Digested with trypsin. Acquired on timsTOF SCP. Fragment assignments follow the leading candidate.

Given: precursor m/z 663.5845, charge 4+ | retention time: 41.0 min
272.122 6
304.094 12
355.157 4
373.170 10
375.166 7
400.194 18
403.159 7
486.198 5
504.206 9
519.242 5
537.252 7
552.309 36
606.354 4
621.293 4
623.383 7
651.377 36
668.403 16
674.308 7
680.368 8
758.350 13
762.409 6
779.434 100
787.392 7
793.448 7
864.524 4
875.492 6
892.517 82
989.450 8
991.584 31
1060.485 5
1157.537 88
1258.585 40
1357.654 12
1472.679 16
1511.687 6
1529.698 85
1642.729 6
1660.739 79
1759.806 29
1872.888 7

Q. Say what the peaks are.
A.
| m/z | ion |
|---|---|
| 779.434 | b8 |
| 1157.537 | y10 |
| 1529.698 | y14 |
| 892.517 | b9 |
| 1660.739 | y15 |
| 1258.585 | y11 |
| 552.309 | b6 |
| 651.377 | b7 |
| 991.584 | b10 |
| 1759.806 | y16 |
| 400.194 | y3 |
| 1472.679 | y13 |
| 304.094 | int MGD |
| 1357.654 | y12 |
| 373.170 | int GDVT |
| 989.450 | y8 |
| 674.308 | y5 |
| 537.252 | y4 |
| 787.392 | y6 |
| 623.383 | a7 |
| 1872.888 | y17 |
| 403.159 | int VMGD |
| 1511.687 | y14-H2O |
| 1642.729 | y15-H2O |
| 762.409 | b8-NH3 |
| 875.492 | b9-NH3 |
| 272.122 | int GDV |
| 1060.485 | y9 |
| 519.242 | y4-H2O |
| 864.524 | a9 |
| 621.293 | int PASDLH |

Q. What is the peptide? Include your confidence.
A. VPLGANVQIVMGDVTPASDLHHPFH
Reliability: secure

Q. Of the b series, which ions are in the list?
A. b6, b7, b8, b9 and b10.

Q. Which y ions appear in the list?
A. y3, y4, y5, y6, y8, y9, y10, y11, y12, y13, y14, y15, y16 and y17.

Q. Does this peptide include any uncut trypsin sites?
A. None.

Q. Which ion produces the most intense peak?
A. Identity of m/z 779.434: b8 - the first 8 residues (VPLGANVQ), charge 1+.